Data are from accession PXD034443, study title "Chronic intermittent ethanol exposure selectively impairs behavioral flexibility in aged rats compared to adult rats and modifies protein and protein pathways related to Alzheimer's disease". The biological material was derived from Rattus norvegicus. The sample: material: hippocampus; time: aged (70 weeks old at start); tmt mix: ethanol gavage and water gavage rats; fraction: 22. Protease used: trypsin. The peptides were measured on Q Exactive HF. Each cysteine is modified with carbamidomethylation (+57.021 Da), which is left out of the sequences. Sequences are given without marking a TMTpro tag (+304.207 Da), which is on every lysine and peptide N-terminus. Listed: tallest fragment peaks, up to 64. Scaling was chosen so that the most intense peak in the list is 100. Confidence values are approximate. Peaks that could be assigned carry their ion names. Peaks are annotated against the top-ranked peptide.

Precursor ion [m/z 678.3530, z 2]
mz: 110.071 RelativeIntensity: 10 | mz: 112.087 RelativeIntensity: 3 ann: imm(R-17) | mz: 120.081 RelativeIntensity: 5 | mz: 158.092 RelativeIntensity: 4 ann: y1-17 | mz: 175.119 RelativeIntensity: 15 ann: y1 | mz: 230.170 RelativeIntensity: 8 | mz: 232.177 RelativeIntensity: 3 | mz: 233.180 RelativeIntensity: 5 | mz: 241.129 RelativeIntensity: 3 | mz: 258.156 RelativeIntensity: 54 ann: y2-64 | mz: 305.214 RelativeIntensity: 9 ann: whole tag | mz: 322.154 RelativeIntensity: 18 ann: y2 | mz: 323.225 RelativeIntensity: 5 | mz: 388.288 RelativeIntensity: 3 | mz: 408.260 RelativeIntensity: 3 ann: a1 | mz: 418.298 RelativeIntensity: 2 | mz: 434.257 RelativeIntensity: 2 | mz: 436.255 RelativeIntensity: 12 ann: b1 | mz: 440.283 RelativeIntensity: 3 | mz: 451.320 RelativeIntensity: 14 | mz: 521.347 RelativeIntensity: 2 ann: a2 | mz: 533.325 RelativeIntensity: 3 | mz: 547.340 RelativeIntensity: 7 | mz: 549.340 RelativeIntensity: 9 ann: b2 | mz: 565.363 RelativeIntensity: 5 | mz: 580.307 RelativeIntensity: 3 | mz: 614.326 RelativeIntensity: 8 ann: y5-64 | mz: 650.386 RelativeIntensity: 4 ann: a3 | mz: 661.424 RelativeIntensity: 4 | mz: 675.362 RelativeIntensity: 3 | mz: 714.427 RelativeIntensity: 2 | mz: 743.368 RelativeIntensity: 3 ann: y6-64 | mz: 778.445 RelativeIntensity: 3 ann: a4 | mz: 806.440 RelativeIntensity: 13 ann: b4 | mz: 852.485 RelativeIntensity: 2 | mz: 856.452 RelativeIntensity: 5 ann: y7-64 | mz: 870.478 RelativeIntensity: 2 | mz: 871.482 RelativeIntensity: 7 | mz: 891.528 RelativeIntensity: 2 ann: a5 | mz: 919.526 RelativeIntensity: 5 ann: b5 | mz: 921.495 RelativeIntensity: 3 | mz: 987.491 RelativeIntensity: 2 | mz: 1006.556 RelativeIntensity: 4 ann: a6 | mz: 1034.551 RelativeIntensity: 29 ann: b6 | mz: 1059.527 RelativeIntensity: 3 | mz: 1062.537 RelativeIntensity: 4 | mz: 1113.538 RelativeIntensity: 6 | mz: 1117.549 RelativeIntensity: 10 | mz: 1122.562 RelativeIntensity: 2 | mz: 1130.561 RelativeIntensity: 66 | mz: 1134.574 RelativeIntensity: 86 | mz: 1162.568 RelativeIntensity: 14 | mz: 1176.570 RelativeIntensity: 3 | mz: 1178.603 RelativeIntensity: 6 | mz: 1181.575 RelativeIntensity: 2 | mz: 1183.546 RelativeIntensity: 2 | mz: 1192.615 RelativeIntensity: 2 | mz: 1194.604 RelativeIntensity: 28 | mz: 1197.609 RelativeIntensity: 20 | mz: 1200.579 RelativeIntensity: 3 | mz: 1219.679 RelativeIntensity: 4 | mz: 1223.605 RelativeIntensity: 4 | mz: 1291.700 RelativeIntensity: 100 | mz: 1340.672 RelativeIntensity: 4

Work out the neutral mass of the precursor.
That works out to 1354.691 Da: (m/z − 1.00728) × 2.

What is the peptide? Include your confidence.
1) MLEQLDM(+15.99)R (prob. 99%)

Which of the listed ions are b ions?
b1, b2, b4, b5 and b6.

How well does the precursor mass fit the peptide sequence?
The calculated value is m/z 678.3528, and the resulting error is +0.4 ppm.

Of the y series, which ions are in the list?
y1 and y2.

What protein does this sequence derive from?
ATP-dependent RNA helicase DDX39A (Ddx39a, Q5U216), residues 200 to 207 (not unique: other genes encoding it, 1).